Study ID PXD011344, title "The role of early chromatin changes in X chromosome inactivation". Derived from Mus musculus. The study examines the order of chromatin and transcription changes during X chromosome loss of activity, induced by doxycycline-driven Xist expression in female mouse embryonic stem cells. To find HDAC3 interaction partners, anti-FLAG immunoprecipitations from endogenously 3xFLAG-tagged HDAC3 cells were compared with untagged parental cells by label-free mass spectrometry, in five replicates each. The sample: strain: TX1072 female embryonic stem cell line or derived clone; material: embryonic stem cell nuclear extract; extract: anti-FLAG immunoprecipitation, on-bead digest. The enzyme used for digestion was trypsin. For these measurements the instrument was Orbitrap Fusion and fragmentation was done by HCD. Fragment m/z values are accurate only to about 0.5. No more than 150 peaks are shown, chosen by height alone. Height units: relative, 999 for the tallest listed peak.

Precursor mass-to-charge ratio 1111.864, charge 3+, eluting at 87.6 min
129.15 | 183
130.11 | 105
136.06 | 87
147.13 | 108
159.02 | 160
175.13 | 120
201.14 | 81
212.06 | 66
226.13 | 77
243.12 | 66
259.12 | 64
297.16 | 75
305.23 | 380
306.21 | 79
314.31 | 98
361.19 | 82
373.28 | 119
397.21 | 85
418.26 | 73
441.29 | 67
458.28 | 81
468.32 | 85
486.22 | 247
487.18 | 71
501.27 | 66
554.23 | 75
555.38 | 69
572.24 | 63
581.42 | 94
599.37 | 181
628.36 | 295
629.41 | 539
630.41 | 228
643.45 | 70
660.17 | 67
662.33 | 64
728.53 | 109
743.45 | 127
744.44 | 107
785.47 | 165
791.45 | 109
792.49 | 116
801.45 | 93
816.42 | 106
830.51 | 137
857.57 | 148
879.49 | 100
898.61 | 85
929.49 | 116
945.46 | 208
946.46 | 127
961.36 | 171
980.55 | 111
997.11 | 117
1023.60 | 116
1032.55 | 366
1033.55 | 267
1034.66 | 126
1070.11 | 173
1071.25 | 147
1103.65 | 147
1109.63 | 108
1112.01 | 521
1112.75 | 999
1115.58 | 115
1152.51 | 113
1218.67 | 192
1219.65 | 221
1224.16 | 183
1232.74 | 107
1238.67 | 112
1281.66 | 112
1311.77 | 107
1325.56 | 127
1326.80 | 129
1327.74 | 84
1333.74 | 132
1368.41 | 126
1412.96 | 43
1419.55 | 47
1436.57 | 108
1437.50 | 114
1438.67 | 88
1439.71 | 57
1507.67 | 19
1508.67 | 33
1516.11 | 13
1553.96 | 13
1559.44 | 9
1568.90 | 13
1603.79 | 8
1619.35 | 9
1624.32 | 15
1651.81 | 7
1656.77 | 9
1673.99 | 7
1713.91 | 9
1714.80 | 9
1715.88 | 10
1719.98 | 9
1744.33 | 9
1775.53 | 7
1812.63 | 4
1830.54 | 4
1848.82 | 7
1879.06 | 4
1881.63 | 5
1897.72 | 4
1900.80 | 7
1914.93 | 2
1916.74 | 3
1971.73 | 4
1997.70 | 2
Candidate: ATAELIWLNGKEEEELACDWSDSNPNISAK, high, 90%
Theoretical neutral mass: 3332.5507 Da; Explained intensity: 45%; From protein: Microtubule-actin cross-linking factor 1, isoforms 1/2/3/4 (Macf1, Q9QXZ0); Measured neutral mass: 3332.570 Da
Peak annotations: y1-18 129.15 | y1 147.13 | W immonium 159.02 | y2-17 201.14 | b3-18 226.13 | y3 305.23 | b4 373.28 | y4 418.26 | a5 458.28 | b5-18 468.32 | b5 486.22 | b5 13C 487.18 | b6-18 581.42 | b6 599.37 | y6 629.41 | y6 13C 630.41 | b13^2 728.53 | y7 743.45 | b7 785.47 | y8 830.51 | b15^2 857.57 | b8 898.61 | y9 945.46 | y9 13C 946.46 | y10 1032.55 | y10 13C 1033.55 | y21-18^2 1152.51 | y11 1218.67 | b12 1326.80 | b12 13C 1327.74 | y12 1333.74 | y24^2 1368.41 | y13-17 1419.55 | y13 1436.57 | y13 13C 1437.50 | y14 1507.67 | b15 1713.91 | b15 13C 1714.80